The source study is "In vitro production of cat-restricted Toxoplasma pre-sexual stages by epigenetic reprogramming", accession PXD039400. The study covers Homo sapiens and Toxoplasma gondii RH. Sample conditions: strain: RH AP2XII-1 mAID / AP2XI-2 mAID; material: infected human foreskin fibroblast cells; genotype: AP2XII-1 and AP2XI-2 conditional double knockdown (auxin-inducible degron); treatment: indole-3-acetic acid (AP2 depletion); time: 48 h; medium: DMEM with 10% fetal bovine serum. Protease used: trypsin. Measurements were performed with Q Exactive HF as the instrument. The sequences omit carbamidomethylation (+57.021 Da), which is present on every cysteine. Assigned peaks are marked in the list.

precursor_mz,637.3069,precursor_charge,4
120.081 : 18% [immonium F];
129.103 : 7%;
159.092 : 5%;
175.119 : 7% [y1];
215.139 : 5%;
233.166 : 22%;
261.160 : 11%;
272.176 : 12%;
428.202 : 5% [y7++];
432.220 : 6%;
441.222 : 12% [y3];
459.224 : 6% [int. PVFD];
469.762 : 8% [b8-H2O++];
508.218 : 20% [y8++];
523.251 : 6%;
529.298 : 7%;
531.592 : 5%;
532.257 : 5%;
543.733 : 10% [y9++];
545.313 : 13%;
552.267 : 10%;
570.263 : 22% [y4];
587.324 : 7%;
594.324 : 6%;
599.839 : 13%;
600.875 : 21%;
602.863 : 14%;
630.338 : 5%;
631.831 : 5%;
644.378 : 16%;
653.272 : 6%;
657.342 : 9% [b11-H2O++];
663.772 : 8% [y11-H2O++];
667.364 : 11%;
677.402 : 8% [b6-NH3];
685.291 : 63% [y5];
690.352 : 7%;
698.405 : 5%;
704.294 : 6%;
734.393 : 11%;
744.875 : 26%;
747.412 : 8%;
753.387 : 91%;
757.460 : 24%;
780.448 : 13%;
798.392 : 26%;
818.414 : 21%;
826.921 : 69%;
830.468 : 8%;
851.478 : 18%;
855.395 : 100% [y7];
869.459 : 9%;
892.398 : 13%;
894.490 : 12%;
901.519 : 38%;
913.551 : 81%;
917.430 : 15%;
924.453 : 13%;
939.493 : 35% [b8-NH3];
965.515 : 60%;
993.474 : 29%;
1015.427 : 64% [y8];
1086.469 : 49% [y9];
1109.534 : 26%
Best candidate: QQIKPVFDFVEEACGLDEHER - 0.90
Formula: C111H168N30O37S
Calculated mass: 2545.1907 Da
Error: +3.0 ppm
Explained intensity: 34%
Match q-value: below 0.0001
From protein: Micronemal protein 15 (MIC15, Q1PA41)
Observed mass: 2545.198 Da